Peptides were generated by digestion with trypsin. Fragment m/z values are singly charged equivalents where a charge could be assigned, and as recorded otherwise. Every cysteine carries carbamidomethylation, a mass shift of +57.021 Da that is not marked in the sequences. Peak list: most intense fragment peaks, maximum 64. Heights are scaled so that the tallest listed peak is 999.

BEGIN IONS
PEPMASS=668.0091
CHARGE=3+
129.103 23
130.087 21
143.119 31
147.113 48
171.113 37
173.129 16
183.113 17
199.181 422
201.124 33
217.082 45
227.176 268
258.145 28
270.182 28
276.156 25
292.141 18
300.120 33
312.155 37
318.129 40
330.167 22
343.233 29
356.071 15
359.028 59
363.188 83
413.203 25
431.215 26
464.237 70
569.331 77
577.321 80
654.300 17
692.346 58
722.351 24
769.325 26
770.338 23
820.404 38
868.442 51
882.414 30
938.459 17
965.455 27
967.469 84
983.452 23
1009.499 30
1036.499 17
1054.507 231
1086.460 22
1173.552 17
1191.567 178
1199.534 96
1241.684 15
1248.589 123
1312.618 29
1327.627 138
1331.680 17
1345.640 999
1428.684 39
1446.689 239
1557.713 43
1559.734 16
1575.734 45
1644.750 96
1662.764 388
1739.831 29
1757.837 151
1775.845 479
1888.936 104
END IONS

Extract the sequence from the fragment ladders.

The precursor is at m/z 668.0091, its charge is 3+, and its neutral mass is 2001.005 Da.

Start at 19.018 (water plus a proton) and follow the y series from the C-terminus:
y1 147.113: +128.095 = K
y2 276.156: +129.043 = E
y3 363.188: +87.032 = S
y4 464.237: +101.049 = T
y5 577.321: +113.084 = L/I
y6 692.346: +115.025 = D
y7 820.404: +128.058 = Q
y8 967.469: +147.065 = F
y9 1054.507: +87.038 = S
y10 1191.567: +137.060 = H
y11 1248.589: +57.022 = G
y12 1345.640: +97.051 = P
y13 1446.689: +101.049 = T
y14 1575.734: +129.045 = E
y15 1662.764: +87.030 = S
y16 1775.845: +113.081 = L/I
y17 1888.936: +113.091 = L/I
From: last y ion; to: whole peptide (MH+); difference: 113.08 = L/I

It matches ILLSETPGHSFQDLTSEK, which is 2001.005 Da by calculation. The masses do not tell L from I, so that choice is not read from the ladders.

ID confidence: 0.99
Ions assigned: {"y12": 1345.64, "y16": 1775.85, "a2": 199.18, "y15": 1662.76, "b2": 227.18, "y13": 1446.69, "y9": 1054.51, "y10": 1191.57, "y16-H2O": 1757.84, "y12-H2O": 1327.63, "y11": 1248.59, "y17": 1888.94, "y15-H2O": 1644.75, "y8": 967.47, "y3": 363.19, "y5": 577.32, "y4": 464.24, "y6": 692.35, "y1": 147.11, "y14": 1575.73, "internal SE": 217.08, "y14-H2O": 1557.71, "internal SET": 318.13, "y13-H2O": 1428.68, "y7": 820.40, "internal LSE-H2O": 312.16, "internal SET-H2O": 300.12, "internal LS": 201.12, "y2-H2O": 258.15, "internal LSET": 431.22, "y2": 276.16, "y1-H2O": 129.10, "internal LSE": 330.17, "y1-NH3": 130.09, "internal PGH": 292.14, "y10-H2O": 1173.55, "internal PGHSFQ": 654.30, "internal LS-H2O": 183.11, "y9-H2O": 1036.50, "internal LS-CO": 173.13}